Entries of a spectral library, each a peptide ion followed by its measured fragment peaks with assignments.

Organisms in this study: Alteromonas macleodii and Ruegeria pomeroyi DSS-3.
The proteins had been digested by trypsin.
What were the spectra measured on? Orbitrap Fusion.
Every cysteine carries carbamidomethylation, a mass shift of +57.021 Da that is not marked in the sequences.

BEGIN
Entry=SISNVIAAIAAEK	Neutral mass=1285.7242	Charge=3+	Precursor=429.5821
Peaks
[157.133, 101] "int. IA-28"
[169.096, 82]
[170.060, 53]
[173.128, 999] "a2"
[175.118, 125]
[185.128, 263] "int. IA"
[201.123, 450] "b2"
[202.082, 575] "int. SN"
[227.174, 67]
[256.126, 59]
[256.165, 388] "int. IAA"
[258.144, 241] "y2-18"
[273.155, 85]
[276.155, 293] "y2"
[285.156, 93]
[301.150, 304] "int. SNV"
[327.203, 128] "int. NVI"
[347.191, 396] "y3"
[370.172, 96]
[374.212, 100]
[384.188, 340] "b4-18"
[388.219, 108]
[402.199, 116] "b4"
[418.228, 801] "y4"
[445.250, 142]
[456.244, 94]
[466.226, 74]
[473.274, 179] "a5"
[483.252, 103] "b5-18"
[501.268, 497] "b5"
[531.314, 376] "y5"
[542.307, 134]
[602.348, 425] "y6"
[673.384, 757] "y7"
END
P(correct): 0.99

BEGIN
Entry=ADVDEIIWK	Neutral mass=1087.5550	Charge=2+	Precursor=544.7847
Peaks
[155.081, 41]
[155.118, 44]
[157.133, 183]
[158.092, 189]
[159.076, 571] "a2"
[159.091, 235] "W immonium"
[169.097, 78]
[169.133, 79]
[170.059, 45]
[171.112, 129]
[173.092, 136]
[173.128, 376]
[175.119, 740]
[177.102, 59]
[183.112, 64]
[183.149, 105]
[185.128, 151]
[185.164, 125]
[186.088, 38]
[187.071, 476] "b2"
[187.087, 56]
[187.107, 382]
[187.144, 368]
[189.086, 60]
[197.128, 177]
[199.179, 125]
[201.087, 200]
[201.106, 35]
[201.122, 264]
[203.084, 56]
[211.144, 43]
[213.086, 39]
[213.160, 59]
[215.102, 246]
[215.138, 314]
[217.081, 47]
[217.136, 285]
[225.122, 59]
[226.117, 36]
[227.175, 42]
[229.117, 62]
[240.133, 160]
[243.133, 240]
[244.091, 67]
[245.077, 322]
[246.155, 158]
[258.145, 178] "a3"
[272.124, 35]
[272.174, 63]
[276.157, 39]
[284.126, 45]
[284.159, 67]
[286.141, 49] "b3"
[288.170, 137]
[288.201, 49]
[298.154, 45]
[300.171, 59]
[301.113, 34]
[303.177, 39]
[306.158, 54]
[311.171, 58]
[315.177, 65]
[316.166, 44] "y2-17"
[320.122, 63]
[326.172, 49]
[330.130, 61] "int. DVD"
[333.191, 999] "y2"
[344.146, 234] "int. VDE"
[356.087, 146]
[358.160, 471] "int. DEI"
[359.239, 44]
[383.156, 43] "b4-18"
[389.239, 77]
[446.277, 351] "y3"
[453.228, 74]
[457.227, 202] "int. VDEI"
[459.174, 76] "int. DVDE"
[471.246, 186] "int. DEII"
[488.307, 63]
[530.196, 50]
[535.754, 54]
[559.357, 137] "y4"
[576.354, 42]
[582.271, 48]
[614.293, 72]
[632.357, 45]
[653.306, 68]
[688.407, 280] "y5"
[727.379, 66]
[728.372, 61]
[729.391, 49]
[733.430, 152]
[767.349, 51]
[803.428, 677] "y6"
[818.462, 177]
[890.433, 61]
[902.501, 297] "y7"
[953.404, 70]
[1017.530, 69] "y8"
[1067.549, 140]
END
P(correct): 0.99